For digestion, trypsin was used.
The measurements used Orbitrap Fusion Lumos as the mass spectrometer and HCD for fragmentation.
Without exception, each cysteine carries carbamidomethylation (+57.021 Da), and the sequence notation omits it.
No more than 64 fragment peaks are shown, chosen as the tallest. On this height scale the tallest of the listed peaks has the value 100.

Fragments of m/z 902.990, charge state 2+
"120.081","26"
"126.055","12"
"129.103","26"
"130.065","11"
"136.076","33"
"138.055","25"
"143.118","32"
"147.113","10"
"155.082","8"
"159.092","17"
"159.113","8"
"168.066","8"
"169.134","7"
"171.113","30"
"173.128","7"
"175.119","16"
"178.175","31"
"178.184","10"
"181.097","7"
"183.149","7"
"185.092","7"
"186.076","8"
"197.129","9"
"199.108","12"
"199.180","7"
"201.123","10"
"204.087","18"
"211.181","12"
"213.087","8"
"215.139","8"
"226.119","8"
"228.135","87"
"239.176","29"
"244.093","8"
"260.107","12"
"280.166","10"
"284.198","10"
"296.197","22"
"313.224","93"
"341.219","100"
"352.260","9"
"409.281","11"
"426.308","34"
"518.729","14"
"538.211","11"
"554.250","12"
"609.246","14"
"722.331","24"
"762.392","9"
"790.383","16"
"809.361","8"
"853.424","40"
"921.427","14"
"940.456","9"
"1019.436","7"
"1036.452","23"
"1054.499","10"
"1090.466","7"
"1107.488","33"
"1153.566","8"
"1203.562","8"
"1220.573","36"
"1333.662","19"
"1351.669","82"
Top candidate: GIGLIPTVNSPGHMDAIL - 0.90
Modified residues: none
Chemical formula: C80H133N21O24S
Share of listed intensity explained: 43%
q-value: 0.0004
Neutral mass: 1803.965 Da
Cleavage: one end was not made by the enzyme
Fragment assignments:
- 143.118: a2
- 171.113: b2
- 228.135: b3
- 284.198: internal IGL
- 313.224: a4
- 341.219: b4
- 538.211: internal PGHMD
- 609.246: internal PGHMDA
- 853.424: y8
- 940.456: y9
- 1054.499: y10
- 1153.566: y11
- 1333.662: y13-H2O
- 1351.669: y13